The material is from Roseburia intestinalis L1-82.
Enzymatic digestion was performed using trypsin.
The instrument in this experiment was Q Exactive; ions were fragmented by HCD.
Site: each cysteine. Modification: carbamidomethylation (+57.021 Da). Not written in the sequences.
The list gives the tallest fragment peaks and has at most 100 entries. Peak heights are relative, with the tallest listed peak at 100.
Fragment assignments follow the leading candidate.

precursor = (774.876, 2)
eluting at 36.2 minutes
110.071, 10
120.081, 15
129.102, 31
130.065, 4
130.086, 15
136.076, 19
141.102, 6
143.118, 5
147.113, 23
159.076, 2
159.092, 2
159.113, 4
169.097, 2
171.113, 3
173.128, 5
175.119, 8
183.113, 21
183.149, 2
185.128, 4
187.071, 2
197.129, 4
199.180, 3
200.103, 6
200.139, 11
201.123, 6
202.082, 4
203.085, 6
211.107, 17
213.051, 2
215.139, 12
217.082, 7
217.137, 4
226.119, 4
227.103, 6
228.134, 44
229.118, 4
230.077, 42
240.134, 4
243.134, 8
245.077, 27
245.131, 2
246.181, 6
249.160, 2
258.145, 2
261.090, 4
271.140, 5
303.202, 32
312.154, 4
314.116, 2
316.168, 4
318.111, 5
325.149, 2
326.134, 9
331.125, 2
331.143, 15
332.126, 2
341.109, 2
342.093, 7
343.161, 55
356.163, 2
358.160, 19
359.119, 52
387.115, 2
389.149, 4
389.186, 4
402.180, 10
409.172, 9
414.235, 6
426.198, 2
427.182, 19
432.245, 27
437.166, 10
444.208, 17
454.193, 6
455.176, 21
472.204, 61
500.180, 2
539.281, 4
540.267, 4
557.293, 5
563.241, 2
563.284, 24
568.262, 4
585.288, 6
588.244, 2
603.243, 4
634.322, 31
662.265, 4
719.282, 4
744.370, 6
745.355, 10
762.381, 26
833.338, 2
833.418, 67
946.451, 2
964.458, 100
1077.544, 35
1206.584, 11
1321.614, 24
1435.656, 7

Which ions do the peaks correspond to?
147.11 (y1) | 246.18 (y2) | 303.20 (y3) | 432.25 (y4) | 563.28 (y5) | 634.32 (y6) | 762.38 (y7) | 833.42 (y8) | 964.46 (y9) | 1077.54 (y10) | 1206.58 (y11) | 1321.61 (y12) | 1435.66 (y13) | 228.13 (b2) | 343.16 (b3) | 472.20 (b4) | 585.29 (b5) | 129.10 (y1-H2O) | 130.09 (y1-NH3) | 414.24 (y4-H2O) | 744.37 (y7-H2O) | 745.36 (y7-NH3) | 946.45 (y9-H2O) | 211.11 (b2-NH3) | 325.15 (b3-H2O) | 326.13 (b3-NH3) | 454.19 (b4-H2O) | 455.18 (b4-NH3) | 568.26 (b5-NH3) | 200.14 (a2) | 444.21 (a4) | 557.29 (a5) | 159.08 (int EG-CO) | 187.07 (int EG) | 200.10 (int AQ) | 202.08 (int ND-CO) | 203.09 (int MA) | 215.14 (int EI-CO) | 217.08 (int DE-CO) | 217.14 (int IM-CO) | 230.08 (int ND) | 243.13 (int EI) | 245.08 (int DE) | 245.13 (int IM) | 261.09 (int ME) | 271.14 (int AQA) | 314.12 (int AME-H2O) | 316.17 (int IMA) | 318.11 (int MEG) | 331.14 (int MAQ) | 332.13 (int AME) | 341.11 (int NDE-H2O) | 358.16 (int DEI) | 359.12 (int NDE) | 389.15 (int AMEG) | 402.18 (int MAQA)

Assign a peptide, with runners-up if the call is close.
INDEIMAQAMEGVK
How sure: 99%
Lower-ranked matches: none found

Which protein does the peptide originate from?
Pyruvate, phosphate dikinase (ppdK, A0AAQ2UFV3), residues 58 to 71 (shared; other genes: 1).